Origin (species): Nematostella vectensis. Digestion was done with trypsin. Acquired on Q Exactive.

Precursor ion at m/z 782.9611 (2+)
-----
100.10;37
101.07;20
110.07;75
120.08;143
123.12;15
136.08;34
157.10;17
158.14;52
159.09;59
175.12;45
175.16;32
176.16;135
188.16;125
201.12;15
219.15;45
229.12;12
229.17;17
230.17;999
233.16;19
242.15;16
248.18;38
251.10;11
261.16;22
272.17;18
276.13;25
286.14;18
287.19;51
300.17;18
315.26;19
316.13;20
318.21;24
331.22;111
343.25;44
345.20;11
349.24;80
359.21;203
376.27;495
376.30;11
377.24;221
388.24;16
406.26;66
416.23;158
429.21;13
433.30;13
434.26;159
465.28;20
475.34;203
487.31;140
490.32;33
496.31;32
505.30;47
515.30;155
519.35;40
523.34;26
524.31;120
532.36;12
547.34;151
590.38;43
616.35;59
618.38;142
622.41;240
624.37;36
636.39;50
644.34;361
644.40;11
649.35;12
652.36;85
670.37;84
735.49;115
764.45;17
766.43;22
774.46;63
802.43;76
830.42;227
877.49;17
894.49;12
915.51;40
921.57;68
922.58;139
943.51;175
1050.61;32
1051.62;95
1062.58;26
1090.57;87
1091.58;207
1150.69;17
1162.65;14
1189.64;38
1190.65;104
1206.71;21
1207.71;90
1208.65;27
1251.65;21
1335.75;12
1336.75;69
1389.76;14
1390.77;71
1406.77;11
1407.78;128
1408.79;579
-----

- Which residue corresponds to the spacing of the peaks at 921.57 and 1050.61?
  Observed difference: 129.04. Matching residue: glutamate (E). Residue mass: 129.04.

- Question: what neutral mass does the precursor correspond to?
  The value is 1563.908 Da, the product of (m/z − 1.00728) and 2.

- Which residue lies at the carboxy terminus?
  Lysine, i.e. K.

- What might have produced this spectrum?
  [TMT6plex]-EGVEWLFVK[TMT6plex] (99%)

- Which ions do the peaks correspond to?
  120.08: Imm-F
159.09: Imm-W
230.17: cleaved tag
286.14: int GVE
331.22: a1
359.21: b1
376.27: y1
388.24: a2
416.23: b2
429.21: int EWL
475.34: y2
487.31: a3
515.30: b3
616.35: a4
622.41: y3
644.34: b4
735.49: y4
802.43: a5
830.42: b5
915.51: a6
921.57: y5
943.51: b6
1050.61: y6
1062.58: a7
1090.57: b7
1189.64: b8
1206.71: y8

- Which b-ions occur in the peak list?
  b1, b2, b3, b4, b5, b6, b7 and b8.